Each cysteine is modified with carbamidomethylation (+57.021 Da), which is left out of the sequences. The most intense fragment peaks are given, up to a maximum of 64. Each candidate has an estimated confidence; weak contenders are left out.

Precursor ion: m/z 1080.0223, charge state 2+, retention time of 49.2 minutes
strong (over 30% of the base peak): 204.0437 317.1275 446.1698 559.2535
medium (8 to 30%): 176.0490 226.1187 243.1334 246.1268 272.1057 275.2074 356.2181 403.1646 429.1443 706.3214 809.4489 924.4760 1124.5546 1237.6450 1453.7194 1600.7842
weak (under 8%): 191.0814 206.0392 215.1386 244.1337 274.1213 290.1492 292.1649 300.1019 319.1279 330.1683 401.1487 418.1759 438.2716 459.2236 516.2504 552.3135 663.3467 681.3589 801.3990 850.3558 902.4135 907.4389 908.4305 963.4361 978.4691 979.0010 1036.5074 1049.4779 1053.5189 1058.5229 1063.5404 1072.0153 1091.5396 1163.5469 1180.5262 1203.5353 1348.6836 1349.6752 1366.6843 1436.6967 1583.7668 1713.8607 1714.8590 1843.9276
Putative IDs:
1) [+43.0058]-CLELFSELAEDKENYKK - secure, 99%
Modified residues: carbamylation on the N-terminus
Calculated monoisotopic mass: 2158.0252 Da
Precursor mass error: +2.2 ppm
Bond coverage: 15 of 16
From protein: Heat shock protein HSP 90-beta (HSP90AB1, P08238)
Measured neutral mass: 2158.030 Da
Order taken from the database: none
Explained peaks:
- 275.2074: y2
- 438.2716: y3
- 552.3135: y4
- 681.3589: y5
- 809.4489: y6
- 924.4760: y7
- 1053.5189: y8
- 1124.5546: y9
- 1237.6450: y10
- 1366.6843: y11
- 1453.7194: y12
- 1600.7842: y13
- 1713.8607: y14
- 204.0437: b1
- 317.1275: b2
- 446.1698: b3
- 559.2535: b4
- 706.3214: b5
- 663.3467: y5-H2O
- 1348.6836: y11-H2O
- 1436.6967: y12-NH3
- 1583.7668: y13-NH3
- 176.0490: a1
- 418.1759: a3
- 215.1386: int. LE-CO
- 243.1334: int. LE
- 292.1649: int. YK
- 330.1683: int. SEL
- 356.2181: int. LEL
- 1349.6752: y11-H2O iso1
- 1714.8590: y14 iso1

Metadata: The biological source of the sample is Homo sapiens. Sample details: material: lung tissue; clinical group: lung squamous cell carcinoma tumor; method: label-free LC-MS/MS, Q Exactive, basic reversed-phase fractionation; fraction: bRPLC fraction 04. Digest: trypsin. Fragmentation by HCD.